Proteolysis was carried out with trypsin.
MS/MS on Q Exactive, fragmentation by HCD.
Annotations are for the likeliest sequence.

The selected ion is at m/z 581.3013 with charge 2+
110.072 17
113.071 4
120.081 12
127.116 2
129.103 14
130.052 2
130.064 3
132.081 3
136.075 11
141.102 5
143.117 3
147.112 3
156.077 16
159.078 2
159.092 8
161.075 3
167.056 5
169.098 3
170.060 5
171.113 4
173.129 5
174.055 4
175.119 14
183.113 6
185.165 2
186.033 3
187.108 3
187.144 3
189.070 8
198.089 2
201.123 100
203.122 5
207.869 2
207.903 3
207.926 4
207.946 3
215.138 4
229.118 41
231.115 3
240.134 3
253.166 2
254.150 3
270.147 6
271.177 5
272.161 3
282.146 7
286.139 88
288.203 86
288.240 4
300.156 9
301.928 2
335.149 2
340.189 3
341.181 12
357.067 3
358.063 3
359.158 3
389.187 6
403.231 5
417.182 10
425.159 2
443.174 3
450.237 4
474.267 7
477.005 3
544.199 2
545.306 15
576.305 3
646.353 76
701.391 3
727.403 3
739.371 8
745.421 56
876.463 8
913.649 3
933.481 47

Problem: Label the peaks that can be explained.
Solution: 175.119 [y1 +R], 288.203 [y2 +L], 403.231 [y3 +D], 474.267 [y4 +A], 545.306 [y5 +A], 646.353 [y6 +T], 745.421 [y7 +V], 876.463 [y8 +M], 933.481 [y9 +G], 229.118 [b2 +DL], 286.139 [b3 +G], 417.182 [b4 +M], 271.177 [y2-NH3], 727.403 [y7-H2O], 201.123 [a2], 389.187 [a4], 143.117 [int. LG-CO], 161.075 [int. GM-CO], 171.113 [int. LG], 189.070 [int. GM], 203.122 [int. MV-CO], 231.115 [int. MV], 254.150 [int. VTA-H2O], 272.161 [int. VTA], 300.156 [int. ADL], 359.158 [int. TAAD]

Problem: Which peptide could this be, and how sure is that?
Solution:
- DLGMVTAADLR (99%)